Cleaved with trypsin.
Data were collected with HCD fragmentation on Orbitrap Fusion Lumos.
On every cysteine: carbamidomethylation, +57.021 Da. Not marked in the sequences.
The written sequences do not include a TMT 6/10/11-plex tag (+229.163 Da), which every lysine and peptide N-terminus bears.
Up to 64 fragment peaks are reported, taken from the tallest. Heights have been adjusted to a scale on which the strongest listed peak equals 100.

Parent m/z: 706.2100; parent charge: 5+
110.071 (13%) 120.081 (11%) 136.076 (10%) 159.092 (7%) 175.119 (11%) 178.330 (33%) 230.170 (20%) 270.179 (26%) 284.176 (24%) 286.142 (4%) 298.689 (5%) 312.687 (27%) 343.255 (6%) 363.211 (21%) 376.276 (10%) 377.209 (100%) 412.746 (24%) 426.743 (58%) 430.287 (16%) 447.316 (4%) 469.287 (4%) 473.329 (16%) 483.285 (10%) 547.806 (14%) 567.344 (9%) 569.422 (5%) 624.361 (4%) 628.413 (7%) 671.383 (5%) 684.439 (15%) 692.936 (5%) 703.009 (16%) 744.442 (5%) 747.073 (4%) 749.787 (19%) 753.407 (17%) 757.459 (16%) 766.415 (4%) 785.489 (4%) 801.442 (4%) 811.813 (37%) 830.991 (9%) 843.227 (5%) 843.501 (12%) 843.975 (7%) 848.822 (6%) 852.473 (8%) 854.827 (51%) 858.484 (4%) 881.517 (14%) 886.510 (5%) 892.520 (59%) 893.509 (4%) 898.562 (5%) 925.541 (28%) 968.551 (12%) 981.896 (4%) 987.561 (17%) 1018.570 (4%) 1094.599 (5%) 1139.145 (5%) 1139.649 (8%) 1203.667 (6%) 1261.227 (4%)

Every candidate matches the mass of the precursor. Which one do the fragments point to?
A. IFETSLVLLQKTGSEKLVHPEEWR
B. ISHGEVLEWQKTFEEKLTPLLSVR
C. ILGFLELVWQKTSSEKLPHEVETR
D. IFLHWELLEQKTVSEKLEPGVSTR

B

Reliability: high
Peak identities:
  175.119 y1
  684.439 y6
  785.489 y7
  898.562 y8
  628.413 y9^2+
  692.936 y10^2+
  757.459 y11^2+
  830.991 y12^2+
  881.517 y13^2+
  749.787 y15^3+
  811.813 y16^3+
  854.827 y17^3+
  892.520 y18^3+
  925.541 y19^3+
  968.551 y20^3+
  987.561 y21^3+
  343.255 b1
  430.287 b2
  567.344 b3
  284.176 b3^2+
  624.361 b4
  312.687 b4^2+
  753.407 b5
  377.209 b5^2+
  852.473 b6
  426.743 b6^2+
  483.285 b7^2+
  1094.599 b8
  547.806 b8^2+
  1018.570 b20^3+
  801.442 int EWQK
  110.071 immonium H
  120.081 immonium F
  159.092 immonium W
  230.170 intact tag